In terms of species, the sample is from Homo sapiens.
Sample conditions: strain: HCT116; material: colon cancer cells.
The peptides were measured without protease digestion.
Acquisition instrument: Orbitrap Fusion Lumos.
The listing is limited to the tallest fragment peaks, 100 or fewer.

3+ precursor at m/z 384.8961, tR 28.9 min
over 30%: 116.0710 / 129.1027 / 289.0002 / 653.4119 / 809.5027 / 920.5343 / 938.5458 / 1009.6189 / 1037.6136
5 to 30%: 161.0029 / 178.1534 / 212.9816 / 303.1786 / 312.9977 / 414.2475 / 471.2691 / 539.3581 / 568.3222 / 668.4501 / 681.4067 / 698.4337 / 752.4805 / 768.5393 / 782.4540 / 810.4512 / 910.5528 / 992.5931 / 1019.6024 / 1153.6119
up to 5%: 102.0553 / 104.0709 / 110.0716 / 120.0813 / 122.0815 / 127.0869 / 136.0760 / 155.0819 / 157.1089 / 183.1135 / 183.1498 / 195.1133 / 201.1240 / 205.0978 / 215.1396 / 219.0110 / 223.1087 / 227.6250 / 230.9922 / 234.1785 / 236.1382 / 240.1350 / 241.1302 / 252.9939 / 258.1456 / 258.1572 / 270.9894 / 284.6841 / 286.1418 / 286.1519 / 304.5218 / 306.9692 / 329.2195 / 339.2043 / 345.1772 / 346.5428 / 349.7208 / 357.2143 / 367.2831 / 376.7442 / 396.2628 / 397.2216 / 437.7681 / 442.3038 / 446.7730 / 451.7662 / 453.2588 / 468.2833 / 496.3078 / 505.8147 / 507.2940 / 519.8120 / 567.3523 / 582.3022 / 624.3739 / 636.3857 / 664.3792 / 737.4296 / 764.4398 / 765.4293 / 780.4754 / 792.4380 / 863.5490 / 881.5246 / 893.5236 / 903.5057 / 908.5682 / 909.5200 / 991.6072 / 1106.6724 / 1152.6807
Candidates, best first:
#1 REKGPIKEVP [0.99]
Formula: C51H89N15O15; Theoretical neutral mass: 1151.6663 Da; Source protein: Chondrosarcoma-associated gene 2/3 protein (CSAG2, Q9Y5P2); Residues: 112-121; Organism: Homo sapiens; Neutral mass: 1151.666 Da
Assigned peaks: imm E (102.0553), y(1)+ (116.0710), internal GP-CO (127.0869), internal GP (155.0819), y(2)+ (215.1396), b(4)-NH3++ (227.6250), b(4)++ (236.1382), internal EK-H2O (240.1350), internal EK (258.1456), a(2)+ (258.1572), b(2)+ (286.1519), internal KEV-H2O (339.2043), internal KEV (357.2143), internal KGPI (396.2628), b(3)-NH3+ (397.2216), b(3)+ (414.2475), b(4)-H2O+ (453.2588), internal PIKE (468.2833), b(4)+ (471.2691), y(5)-H2O+ (567.3523), b(5)+ (568.3222), a(6)+ (653.4119), b(6)-NH3+ (664.3792), b(6)+ (681.4067), b(7)+ (809.5027), a(8)+ (910.5528), b(8)-H2O+ (920.5343), b(8)+ (938.5458), a(9)+ (1009.6189), b(9)-H2O+ (1019.6024), b(9)+ (1037.6136), p+ (1152.6807)